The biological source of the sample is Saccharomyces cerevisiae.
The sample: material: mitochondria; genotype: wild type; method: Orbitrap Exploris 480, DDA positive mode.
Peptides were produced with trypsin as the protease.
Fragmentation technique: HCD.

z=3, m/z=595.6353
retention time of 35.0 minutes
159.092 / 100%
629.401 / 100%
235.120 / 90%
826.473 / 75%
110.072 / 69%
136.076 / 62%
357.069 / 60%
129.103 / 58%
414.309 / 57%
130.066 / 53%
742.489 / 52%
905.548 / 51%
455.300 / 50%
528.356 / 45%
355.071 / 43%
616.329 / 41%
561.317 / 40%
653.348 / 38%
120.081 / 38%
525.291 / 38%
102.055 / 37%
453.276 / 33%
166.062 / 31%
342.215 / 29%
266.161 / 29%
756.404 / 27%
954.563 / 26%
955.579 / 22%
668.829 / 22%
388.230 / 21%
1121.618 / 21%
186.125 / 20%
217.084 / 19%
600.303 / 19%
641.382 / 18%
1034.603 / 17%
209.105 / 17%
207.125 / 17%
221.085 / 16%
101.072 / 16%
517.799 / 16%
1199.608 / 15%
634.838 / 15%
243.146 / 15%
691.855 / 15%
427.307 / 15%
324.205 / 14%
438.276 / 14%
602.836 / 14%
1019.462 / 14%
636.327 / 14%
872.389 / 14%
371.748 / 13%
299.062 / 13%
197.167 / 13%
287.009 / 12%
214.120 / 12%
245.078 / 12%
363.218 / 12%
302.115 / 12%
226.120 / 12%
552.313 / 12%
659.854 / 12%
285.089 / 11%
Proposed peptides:
- LSTFHGNDFLQHVNR: 99%
Formula: C79H117N25O23
Theoretical neutral mass: 1783.8754 Da
Cleavages seen: 7 of 14
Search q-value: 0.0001
Order taken from the database: L1-F4, G6-D8, V13-R15
Peaks accounted for:
101.072  imm(Q)
110.072  imm(H)
120.081  imm(F)
388.230  y3
525.291  y4
600.303  y10^2
636.327  y5-NH3
653.348  y5
668.829  y11^2
872.389  b8
1019.462  b9
1199.608  y10